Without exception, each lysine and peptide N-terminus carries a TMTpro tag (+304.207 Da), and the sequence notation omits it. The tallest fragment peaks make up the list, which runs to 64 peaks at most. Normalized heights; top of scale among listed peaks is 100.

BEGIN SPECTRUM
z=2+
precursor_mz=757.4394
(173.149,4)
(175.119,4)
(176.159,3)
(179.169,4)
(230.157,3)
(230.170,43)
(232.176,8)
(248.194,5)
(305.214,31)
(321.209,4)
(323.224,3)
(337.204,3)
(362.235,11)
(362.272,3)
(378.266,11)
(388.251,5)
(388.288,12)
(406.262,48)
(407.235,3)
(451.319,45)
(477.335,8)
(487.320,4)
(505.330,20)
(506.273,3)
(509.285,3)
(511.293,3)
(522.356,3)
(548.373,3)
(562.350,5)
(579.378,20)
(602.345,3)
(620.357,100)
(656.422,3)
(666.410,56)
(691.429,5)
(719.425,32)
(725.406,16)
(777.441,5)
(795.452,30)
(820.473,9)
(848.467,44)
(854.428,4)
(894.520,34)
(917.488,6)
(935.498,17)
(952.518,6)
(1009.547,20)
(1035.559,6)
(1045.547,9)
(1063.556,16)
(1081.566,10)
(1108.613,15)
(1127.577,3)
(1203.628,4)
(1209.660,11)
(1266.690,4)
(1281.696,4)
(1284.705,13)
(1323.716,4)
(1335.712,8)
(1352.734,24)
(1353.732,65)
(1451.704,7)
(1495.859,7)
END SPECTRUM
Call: TVDVESQK, 0.99
PTMs: only the fixed ones
Precursor mass error: -0.1 ppm
Backbone bonds with an ion: 7 of 7
Protein match: Integrator complex assembly factor WDR73 (Wdr73, Q9CWR1)
Residues: 160-167
Taxon: Mus musculus
Explained peaks: 620.36 (b3), 666.41 (y3), 406.26 (b1), 451.32 (y1), 848.47 (b5), 894.52 (y5), 719.43 (b4), 305.21 (tag ion), 795.45 (y4), 505.33 (b2), 579.38 (y2), 1009.55 (y6), 935.50 (b6), 1063.56 (b7), 1108.61 (y7), 378.27 (a1), 1045.55 (b7-H2O), 820.47 (a5), 477.34 (a2), 917.49 (b6-H2O), 1035.56 (a7), 691.43 (a4), 562.35 (y2-NH3), 777.44 (y4-H2O), 487.32 (b2-H2O), 602.35 (b3-H2O)

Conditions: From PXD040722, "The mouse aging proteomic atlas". Material from Mus musculus was analysed. Sample details: strain: C57BL/6J; genotype: wild type; mixed in run: ages 6, 15, 24 and 30 months. Protein digestion was performed with trypsin. Instrument | Orbitrap Fusion Lumos.